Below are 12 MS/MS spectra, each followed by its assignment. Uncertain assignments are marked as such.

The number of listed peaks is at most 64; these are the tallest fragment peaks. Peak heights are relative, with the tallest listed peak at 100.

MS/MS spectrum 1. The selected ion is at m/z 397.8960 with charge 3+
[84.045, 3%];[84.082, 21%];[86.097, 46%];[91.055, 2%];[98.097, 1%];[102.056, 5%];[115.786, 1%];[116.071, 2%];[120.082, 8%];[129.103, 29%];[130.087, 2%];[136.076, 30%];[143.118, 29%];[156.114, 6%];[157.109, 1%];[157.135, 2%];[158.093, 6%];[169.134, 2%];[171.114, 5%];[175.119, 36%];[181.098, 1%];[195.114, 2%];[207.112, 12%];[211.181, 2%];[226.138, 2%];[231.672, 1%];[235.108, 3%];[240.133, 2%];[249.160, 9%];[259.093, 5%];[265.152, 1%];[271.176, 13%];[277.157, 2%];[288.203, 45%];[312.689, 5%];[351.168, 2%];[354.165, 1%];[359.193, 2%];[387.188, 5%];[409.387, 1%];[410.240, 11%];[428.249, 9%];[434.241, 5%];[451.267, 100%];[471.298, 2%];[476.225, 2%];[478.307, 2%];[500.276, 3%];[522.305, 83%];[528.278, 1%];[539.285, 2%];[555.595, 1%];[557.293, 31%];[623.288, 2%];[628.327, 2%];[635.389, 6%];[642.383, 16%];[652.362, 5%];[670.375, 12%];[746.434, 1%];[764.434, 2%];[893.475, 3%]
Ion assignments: 175.119 y1, 288.203 y2, 451.267 y3, 226.138 y3++, 522.305 y4, 635.389 y5, 764.434 y6, 893.475 y7, 171.114 b2, 428.249 b4, 557.293 b5, 670.375 b6, 157.109 y1-H2O, 158.093 y1-NH3, 271.176 y2-NH3, 434.241 y3-NH3, 410.240 b4-H2O, 539.285 b5-H2O, 652.362 b6-H2O, 500.276 b9-H2O++, 143.118 a2, 642.383 a6, 207.112 AY-CO internal, 235.108 AY internal, 249.160 YL-CO internal, 259.093 EE internal, 277.157 YL internal, 387.188 KEE internal, 84.045 immonium E-H2O, 84.082 immonium K-NH3, 86.097 immonium L/I, 102.056 immonium E, 136.076 immonium Y
Possible identities: {"GLKEELAYLR": 0.99}
Explained intensity: 86%
Cleavages seen: 8 of 9
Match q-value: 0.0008

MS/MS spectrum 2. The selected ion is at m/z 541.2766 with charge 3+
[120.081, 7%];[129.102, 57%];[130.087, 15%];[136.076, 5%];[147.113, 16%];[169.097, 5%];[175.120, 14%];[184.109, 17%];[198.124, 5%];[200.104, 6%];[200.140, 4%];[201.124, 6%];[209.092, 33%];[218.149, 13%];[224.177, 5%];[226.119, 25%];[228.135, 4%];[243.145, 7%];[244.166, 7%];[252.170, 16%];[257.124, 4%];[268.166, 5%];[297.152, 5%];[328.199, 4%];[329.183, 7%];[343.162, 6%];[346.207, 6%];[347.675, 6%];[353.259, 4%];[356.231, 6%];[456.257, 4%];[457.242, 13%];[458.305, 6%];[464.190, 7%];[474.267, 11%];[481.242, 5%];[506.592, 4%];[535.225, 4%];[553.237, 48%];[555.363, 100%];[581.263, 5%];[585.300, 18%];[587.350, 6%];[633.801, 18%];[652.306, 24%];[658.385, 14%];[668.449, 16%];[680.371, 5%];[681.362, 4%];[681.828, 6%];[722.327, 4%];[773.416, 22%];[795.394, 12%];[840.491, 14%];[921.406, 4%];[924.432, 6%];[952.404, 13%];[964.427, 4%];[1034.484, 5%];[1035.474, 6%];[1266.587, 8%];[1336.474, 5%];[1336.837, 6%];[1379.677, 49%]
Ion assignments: 147.113 y1, 218.149 y2, 346.207 y3, 474.267 y4, 587.350 y5, 658.385 y6, 773.416 y7, 924.432 y8, 1266.587 y11, 633.801 y11++, 1379.677 y12, 243.145 b2, 356.231 b3, 585.300 b5, 964.427 b8, 1035.474 b9, 129.102 y1-H2O, 130.087 y1-NH3, 200.140 y2-H2O, 201.124 y2-NH3, 328.199 y3-H2O, 329.183 y3-NH3, 456.257 y4-H2O, 457.242 y4-NH3, 681.828 y12-NH3++, 226.119 b2-NH3, 680.371 b6-H2O, 681.362 b6-NH3, 343.162 LND internal
Possible identities: {"NKLNDLEDALQQAK with a sodium ion in place of a proton (+21.982 Da) (unlocalised)": 0.90}

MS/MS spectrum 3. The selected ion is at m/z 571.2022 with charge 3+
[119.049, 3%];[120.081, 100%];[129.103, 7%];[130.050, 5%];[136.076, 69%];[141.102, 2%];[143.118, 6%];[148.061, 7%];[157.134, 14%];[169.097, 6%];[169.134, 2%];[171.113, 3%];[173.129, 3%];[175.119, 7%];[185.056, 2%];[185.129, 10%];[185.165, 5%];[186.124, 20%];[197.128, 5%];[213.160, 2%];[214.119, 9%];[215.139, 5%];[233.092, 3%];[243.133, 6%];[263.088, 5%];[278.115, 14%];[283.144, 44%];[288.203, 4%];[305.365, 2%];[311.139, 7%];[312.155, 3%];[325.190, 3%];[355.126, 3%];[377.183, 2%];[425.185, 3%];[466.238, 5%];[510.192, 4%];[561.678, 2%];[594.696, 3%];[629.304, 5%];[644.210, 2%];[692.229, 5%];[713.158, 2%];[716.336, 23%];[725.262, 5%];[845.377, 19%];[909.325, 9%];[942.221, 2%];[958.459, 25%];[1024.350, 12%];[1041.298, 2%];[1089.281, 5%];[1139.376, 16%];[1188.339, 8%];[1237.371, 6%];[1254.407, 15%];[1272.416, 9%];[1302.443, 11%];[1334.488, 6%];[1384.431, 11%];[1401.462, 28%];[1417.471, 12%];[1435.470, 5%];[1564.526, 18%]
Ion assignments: 148.061 y1, 263.088 y2, 1089.281 y9, 1188.339 y10, 1401.462 y12, 311.139 b2, 425.185 b3, 1334.488 b11, 1564.526 b13, 130.050 y1-H2O, 713.158 y6-H2O, 1384.431 y12-NH3, 283.144 a2, 186.124 NV-CO internal, 214.119 NV internal, 278.115 YN internal, 377.183 YNV internal, 120.081 immonium F, 136.076 immonium Y
Possible identities: {"FYNVVNDEAEDDDE with a calcium ion in place of two protons (+37.947 Da) (unlocalised)": 0.90}

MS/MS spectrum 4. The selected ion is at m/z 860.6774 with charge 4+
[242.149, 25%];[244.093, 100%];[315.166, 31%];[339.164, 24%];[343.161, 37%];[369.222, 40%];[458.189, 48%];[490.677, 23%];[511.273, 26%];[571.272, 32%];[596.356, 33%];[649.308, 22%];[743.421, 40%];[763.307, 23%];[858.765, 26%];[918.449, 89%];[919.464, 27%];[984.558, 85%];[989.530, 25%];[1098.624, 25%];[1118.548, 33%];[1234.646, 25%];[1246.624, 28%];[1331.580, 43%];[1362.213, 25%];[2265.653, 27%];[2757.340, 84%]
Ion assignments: 369.222 y3, 596.356 y6, 743.421 y7, 984.558 y9, 919.464 y24+++, 244.093 b3, 343.161 b4, 458.189 b5, 571.272 b6, 315.166 a4, 242.149 IQ internal
Possible identities: {"DAGVDIIPSN(+0.98)DFAFYDHVLDHIQLFGAVPPR": 0.50, "DAGVDIIPSNDFAFYDHVLDHIQ(+0.98)LFGAVPPR": 0.15, "DAGVDIIPSNDFAFYDHVLDHIQLFGAVPPR with an M+1 precursor": 0.05}

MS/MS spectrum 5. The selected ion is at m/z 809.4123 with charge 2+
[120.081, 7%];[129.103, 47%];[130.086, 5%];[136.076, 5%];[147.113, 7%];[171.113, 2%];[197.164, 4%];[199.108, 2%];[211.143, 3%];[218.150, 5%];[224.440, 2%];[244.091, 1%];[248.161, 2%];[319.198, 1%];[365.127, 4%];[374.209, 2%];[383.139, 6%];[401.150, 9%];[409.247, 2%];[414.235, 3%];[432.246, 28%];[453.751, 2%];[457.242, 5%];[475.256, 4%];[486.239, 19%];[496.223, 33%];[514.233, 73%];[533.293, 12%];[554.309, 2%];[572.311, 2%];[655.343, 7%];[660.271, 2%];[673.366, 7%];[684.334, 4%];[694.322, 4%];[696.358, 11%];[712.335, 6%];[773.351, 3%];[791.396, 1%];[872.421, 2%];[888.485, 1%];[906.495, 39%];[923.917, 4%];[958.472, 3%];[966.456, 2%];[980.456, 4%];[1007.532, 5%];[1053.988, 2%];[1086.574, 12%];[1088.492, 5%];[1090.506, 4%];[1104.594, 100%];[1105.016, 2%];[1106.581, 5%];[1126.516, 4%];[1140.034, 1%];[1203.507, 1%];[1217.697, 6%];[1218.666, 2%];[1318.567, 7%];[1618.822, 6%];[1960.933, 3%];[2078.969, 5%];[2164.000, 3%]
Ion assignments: 147.113 y1, 248.161 y2, 432.246 y4, 533.293 y5, 696.358 y6, 906.495 y8, 453.751 y8++, 1104.594 y10, 401.150 b3, 514.233 b4, 712.335 b6, 129.103 y1-H2O, 130.086 y1-NH3, 414.235 y4-H2O, 888.485 y8-H2O, 383.139 b3-H2O, 496.223 b4-H2O, 694.322 b6-H2O, 486.239 a4, 171.113 PT-CO internal, 199.108 PT internal, 211.143 LP internal, 374.209 PLY internal, 409.247 LPTP internal, 475.256 TPLY internal, 572.311 PTPLY internal, 136.076 immonium Y
Possible identities: {"C(+39.99)EKLPTPLYTPSTK": 0.70}

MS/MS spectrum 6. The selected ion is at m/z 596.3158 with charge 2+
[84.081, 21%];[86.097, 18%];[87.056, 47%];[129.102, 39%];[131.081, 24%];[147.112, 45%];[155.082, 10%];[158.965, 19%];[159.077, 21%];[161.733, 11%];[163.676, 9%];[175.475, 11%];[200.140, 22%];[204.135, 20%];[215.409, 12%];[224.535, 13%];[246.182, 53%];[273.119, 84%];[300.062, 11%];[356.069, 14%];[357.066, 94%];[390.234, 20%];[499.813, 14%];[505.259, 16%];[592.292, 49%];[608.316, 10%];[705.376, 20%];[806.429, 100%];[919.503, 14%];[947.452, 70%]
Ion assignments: 147.112 y1, 204.135 y2, 390.234 y4, 505.259 y5, 592.292 y6, 705.376 y7, 806.429 y8, 919.503 y9, 159.077 b2, 273.119 b3, 129.102 y1-H2O, 131.081 a2, 84.081 immonium K-NH3, 86.097 immonium L/I, 87.056 immonium N
Possible identities: {"SANITISN(+0.98)SVGK": 0.99}
Explained intensity: 59%
Cleavages seen: 9 of 11
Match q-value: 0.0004

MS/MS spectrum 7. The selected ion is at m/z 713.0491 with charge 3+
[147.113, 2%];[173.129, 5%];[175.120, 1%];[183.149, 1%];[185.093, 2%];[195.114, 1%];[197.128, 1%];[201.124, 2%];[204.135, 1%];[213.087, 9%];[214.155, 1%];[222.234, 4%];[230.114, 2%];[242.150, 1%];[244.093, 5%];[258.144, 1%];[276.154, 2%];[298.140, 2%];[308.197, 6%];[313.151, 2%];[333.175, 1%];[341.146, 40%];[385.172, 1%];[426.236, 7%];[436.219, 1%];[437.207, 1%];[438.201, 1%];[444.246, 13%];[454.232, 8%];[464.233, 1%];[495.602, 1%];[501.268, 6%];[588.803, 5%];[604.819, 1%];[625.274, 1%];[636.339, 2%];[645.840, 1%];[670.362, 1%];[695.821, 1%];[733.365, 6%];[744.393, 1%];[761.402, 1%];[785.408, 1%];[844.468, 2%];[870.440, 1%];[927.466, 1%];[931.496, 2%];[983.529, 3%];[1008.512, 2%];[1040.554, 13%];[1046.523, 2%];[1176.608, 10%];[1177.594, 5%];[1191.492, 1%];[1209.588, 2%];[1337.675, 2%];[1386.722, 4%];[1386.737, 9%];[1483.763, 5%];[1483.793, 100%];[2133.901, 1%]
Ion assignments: 147.113 y1, 276.154 y2, 444.246 y4, 1008.512 y8, 1176.608 y10, 588.803 y10++, 1386.737 y12, 1483.793 y13, 201.124 b2, 931.496 b17++, 258.144 y2-H2O, 426.236 y4-H2O, 636.339 b6-H2O, 173.129 a2, 185.093 PD-CO internal, 195.114 PP internal, 213.087 PD internal, 214.155 QL-CO internal, 242.150 QL internal, 244.093 DQ internal, 298.140 PAE internal, 308.197 LPP internal, 341.146 PDQ internal, 454.232 PDQL internal, 733.365 PAH(+57.02)QEL internal
Possible identities: {"VTPDQLPPLPAH(+57.02)QELPAEK": 0.30, "VTPDQLPPLPAHQE(+57.02)LPAEK": 0.10}
The doubt is over which residue is modified.

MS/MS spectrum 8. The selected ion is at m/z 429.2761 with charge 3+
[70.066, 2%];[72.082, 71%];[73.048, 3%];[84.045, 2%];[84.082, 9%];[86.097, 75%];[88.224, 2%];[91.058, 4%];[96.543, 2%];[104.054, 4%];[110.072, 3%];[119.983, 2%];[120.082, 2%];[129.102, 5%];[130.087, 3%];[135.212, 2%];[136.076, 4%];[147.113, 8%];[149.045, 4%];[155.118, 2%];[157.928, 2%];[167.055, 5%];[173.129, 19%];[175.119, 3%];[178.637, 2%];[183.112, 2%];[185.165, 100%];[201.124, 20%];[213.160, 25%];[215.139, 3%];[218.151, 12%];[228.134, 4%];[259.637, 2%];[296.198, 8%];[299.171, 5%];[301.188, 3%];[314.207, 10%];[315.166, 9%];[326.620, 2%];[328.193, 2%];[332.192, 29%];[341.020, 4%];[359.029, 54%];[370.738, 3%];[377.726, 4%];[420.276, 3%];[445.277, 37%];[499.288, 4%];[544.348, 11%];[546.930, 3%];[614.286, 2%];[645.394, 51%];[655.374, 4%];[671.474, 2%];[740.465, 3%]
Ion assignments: 147.113 y1, 218.151 y2, 332.192 y3, 445.277 y4, 544.348 y5, 645.394 y6, 201.124 b2, 129.102 y1-H2O, 130.087 y1-NH3, 315.166 y3-NH3, 740.465 y7-H2O, 370.738 y7-H2O++, 420.276 y8-H2O++, 183.112 b2-H2O, 173.129 a2, 185.165 VL-CO internal, 213.160 VL internal, 215.139 LT internal, 228.134 IN internal, 296.198 VLT-H2O internal, 299.171 INA internal, 314.207 VLT internal, 72.082 immonium V, 84.082 immonium K-NH3, 86.097 immonium L/I
Possible identities: {"SIARVLTVINAK with an M+1 precursor": 0.90}
Explained intensity: 79%
Cleavages seen: 7 of 11
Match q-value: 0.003

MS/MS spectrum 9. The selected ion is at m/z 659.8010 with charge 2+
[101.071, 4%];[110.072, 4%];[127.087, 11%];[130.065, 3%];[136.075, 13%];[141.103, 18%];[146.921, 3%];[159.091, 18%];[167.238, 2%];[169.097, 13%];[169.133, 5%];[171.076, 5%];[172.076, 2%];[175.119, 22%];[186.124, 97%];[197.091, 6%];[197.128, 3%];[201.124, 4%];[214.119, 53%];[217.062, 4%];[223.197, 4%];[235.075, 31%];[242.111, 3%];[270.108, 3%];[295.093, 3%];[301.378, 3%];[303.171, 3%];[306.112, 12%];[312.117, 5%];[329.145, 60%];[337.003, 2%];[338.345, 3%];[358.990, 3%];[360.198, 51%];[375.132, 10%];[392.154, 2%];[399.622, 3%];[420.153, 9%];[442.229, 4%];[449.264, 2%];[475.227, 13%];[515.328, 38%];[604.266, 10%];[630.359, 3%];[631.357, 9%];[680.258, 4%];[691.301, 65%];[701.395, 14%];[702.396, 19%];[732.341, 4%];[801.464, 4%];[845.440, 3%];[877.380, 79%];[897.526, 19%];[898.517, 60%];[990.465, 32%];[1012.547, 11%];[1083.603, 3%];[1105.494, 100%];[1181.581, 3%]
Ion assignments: 175.119 y1, 360.198 y3, 475.227 y4, 604.266 y5, 691.301 y6, 877.380 y7, 990.465 y8, 1105.494 y9, 214.119 b2, 329.145 b3, 442.229 b4, 197.091 b2-NH3, 312.117 b3-NH3, 186.124 a2, 101.071 immonium Q, 159.091 immonium W
Possible identities: {"NVDLWSEDGQR": 0.90}
Explained intensity: 62%
Cleavages seen: 8 of 10
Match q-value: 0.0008

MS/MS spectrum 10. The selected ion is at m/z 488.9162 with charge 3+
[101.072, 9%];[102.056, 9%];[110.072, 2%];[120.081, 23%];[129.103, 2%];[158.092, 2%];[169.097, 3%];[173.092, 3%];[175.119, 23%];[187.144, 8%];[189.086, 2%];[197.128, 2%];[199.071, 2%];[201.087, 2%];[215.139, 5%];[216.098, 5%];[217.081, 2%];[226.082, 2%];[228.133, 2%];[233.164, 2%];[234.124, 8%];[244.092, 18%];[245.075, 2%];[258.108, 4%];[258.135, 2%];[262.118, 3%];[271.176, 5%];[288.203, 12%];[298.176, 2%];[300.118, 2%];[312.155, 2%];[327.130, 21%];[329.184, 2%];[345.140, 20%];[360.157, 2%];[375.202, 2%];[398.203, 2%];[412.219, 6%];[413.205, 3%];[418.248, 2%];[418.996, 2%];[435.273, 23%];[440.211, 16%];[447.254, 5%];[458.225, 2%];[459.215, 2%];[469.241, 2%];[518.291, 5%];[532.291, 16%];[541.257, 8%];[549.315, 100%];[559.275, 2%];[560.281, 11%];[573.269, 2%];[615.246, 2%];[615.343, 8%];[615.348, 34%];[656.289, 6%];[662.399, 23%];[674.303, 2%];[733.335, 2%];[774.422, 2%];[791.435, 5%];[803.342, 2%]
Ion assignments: 175.119 y1, 288.203 y2, 435.273 y3, 549.315 y4, 662.399 y5, 791.435 y6, 244.092 b2, 345.140 b3, 458.225 b4, 559.275 b5, 674.303 b6, 803.342 b7, 158.092 y1-NH3, 271.176 y2-NH3, 418.248 y3-NH3, 532.291 y4-NH3, 774.422 y6-NH3, 226.082 b2-H2O, 327.130 b3-H2O, 440.211 b4-H2O, 541.257 b5-H2O, 656.289 b6-H2O, 101.072 a1, 216.098 a2, 187.144 TL-CO internal, 189.086 DT-CO internal, 197.128 TL-H2O internal, 199.071 DT-H2O internal, 215.139 TL internal, 217.081 DT internal, 228.133 IN internal, 234.124 NF-CO internal, 245.075 DE internal, 262.118 NF internal, 375.202 INF internal, 102.056 immonium E, 120.081 immonium F
Possible identities: {"(+57.02)-ADTLTDEINFLR": 0.75}

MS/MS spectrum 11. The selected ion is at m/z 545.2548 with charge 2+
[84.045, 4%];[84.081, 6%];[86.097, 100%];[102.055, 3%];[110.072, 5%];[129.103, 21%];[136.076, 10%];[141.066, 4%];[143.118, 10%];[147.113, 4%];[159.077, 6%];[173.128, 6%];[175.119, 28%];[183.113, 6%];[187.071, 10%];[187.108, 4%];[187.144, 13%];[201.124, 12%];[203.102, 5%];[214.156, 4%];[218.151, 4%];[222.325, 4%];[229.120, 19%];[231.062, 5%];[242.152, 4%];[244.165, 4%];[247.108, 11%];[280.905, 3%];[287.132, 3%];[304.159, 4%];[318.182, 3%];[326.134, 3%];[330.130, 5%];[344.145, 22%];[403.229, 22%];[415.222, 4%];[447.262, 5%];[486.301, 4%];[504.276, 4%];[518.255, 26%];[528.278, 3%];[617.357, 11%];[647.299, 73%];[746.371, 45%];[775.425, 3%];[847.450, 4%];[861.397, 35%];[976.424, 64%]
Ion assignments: 175.119 y1, 304.159 y2, 403.229 y3, 518.255 y4, 647.299 y5, 746.371 y6, 861.397 y7, 976.424 y8, 229.120 b2, 344.145 b3, 287.132 y2-NH3, 326.134 b3-H2O, 201.124 a2, 231.062 N(+0.98)D internal, 330.130 N(+0.98)DV internal, 84.045 immonium E-H2O, 86.097 immonium L/I, 102.055 immonium E
Possible identities: {"LN(+0.98)DVEDVER": 0.99}
Explained intensity: 72%
Cleavages seen: 8 of 8
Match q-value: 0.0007

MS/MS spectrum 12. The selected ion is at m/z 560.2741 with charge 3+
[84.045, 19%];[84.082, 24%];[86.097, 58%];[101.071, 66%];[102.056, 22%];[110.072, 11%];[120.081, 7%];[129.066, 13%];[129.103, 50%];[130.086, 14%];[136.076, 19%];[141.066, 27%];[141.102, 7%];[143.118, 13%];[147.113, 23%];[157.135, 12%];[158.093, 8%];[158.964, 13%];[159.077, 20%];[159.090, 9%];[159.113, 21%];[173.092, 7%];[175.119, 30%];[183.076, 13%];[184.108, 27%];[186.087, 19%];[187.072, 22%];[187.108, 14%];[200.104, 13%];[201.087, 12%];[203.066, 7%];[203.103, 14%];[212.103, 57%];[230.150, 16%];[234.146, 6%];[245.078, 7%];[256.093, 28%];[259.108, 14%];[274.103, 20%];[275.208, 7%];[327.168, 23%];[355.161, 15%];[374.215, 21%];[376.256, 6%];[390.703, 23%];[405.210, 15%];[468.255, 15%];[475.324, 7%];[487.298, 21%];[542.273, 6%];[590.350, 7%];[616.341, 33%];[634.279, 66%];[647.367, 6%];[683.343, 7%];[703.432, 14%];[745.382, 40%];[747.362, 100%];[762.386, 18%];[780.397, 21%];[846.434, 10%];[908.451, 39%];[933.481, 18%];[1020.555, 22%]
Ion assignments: 147.113 y1, 275.208 y2, 376.256 y3, 475.324 y4, 590.350 y5, 703.432 y6, 1020.555 y9, 129.066 b1, 186.087 b2, 129.103 y1-H2O, 130.086 y1-NH3, 101.071 a1, 158.093 a2, 256.093 DSA-H2O internal, 274.103 DSA internal, 84.045 immonium E-H2O, 84.082 immonium K-NH3, 86.097 immonium L/I, 102.056 immonium E
Possible identities: {"(+57.02)-AGAEDSASTELDVTKK": 0.40, "AGAE(+57.02)DSASTELDVTKK": 0.15, "AGAED(+57.02)SASTELDVTKK": 0.10}
The doubt is over which residue is modified.

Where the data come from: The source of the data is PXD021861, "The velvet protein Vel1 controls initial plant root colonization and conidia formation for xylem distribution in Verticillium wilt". The analysed material came from Verticillium dahliae JR2. The proteins underwent trypsin digestion. MS instrument: Q Exactive HF. These are deconvoluted peaks, so an ion of higher charge, the precursor included, can appear at its 1+ m/z.